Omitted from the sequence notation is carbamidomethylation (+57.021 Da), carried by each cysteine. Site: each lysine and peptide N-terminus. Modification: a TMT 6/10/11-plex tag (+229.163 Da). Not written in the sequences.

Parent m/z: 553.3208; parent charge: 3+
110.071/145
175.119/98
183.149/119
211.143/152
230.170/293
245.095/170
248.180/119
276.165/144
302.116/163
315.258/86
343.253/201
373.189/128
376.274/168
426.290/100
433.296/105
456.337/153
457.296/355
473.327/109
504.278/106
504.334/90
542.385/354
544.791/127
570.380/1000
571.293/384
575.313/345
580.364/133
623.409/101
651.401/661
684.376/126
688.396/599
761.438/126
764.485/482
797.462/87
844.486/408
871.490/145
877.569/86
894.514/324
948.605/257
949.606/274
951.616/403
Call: LGGIPM[Oxidation]GVIAVETR, probability 0.99
Theoretical neutral mass: 1656.9436 Da | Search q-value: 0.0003 | Protein match: Acetyl-CoA carboxylase-like protein (CTHT_0021690, G0S3L5) | Order not shown by the fragments: P5-M6, V11-E12
Assigned peaks:
| m/z | ion |
|---|---|
| 175.119 | y1 |
| 230.170 | whole tag |
| 276.165 | y2 |
| 302.116 | internal-PM[Oxidation]G |
| 315.258 | a1 |
| 343.253 | b1 |
| 457.296 | b3 |
| 504.278 | y4 |
| 542.385 | a4 |
| 544.791 | y10^2+ |
| 570.380 | b4 |
| 575.313 | y5 |
| 688.396 | y6 |
| 844.486 | y8 |
| 871.490 | b7 |

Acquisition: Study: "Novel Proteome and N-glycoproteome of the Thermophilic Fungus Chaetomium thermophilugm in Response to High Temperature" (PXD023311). The sample is from Thermochaetoides thermophila. The sample: strain: CGMCC 3.17990; material: mycelium; medium: CCM medium; time: 3 days growth; temperature: 30, 50 and 55 °C mixed in one TMT set; fraction: 17. The proteins had been digested by trypsin. Note that the data were acquired on Q Exactive Plus with HCD fragmentation.